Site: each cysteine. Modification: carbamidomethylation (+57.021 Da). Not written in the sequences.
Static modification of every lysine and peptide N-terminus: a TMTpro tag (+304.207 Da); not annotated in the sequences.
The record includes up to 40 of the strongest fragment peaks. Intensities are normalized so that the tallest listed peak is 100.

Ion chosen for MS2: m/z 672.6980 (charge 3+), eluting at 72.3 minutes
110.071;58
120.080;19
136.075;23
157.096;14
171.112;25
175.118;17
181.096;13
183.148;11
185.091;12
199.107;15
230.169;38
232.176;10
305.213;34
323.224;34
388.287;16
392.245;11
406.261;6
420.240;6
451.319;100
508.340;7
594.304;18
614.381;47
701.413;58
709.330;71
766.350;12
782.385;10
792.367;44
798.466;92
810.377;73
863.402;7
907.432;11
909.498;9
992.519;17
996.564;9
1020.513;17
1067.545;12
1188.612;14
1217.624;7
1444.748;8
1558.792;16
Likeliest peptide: SSDDTPLPTPSYK (firm)
Calculated mass: 2015.0708 Da; Cleavages seen: 10 of 12; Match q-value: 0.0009; Precursor neutral mass: 2015.072 Da
Peak identities: 451.319 = y1, 798.466 = y4, 810.377 = b5, 709.330 = b4, 701.413 = y3, 614.381 = y2, 792.367 = b5-H2O, 305.213 = cleaved tag, 171.112 = internal-TP-CO, 136.075 = imm Y, 594.304 = b3, 1020.513 = b7, 992.519 = a7, 199.107 = internal-TP, 157.096 = internal-PS-CO, 181.096 = internal-TP-H2O, 185.091 = internal-PS, 392.245 = b1, 907.432 = b6, 782.385 = a5, 996.564 = y6

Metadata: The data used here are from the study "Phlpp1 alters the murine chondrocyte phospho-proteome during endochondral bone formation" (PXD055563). Species of origin: Mus musculus. Recorded for this sample: material: chondrocytes; extract: total protein (unenriched); fraction: 12. Digestion: trypsin. Instrument: Orbitrap Fusion Lumos.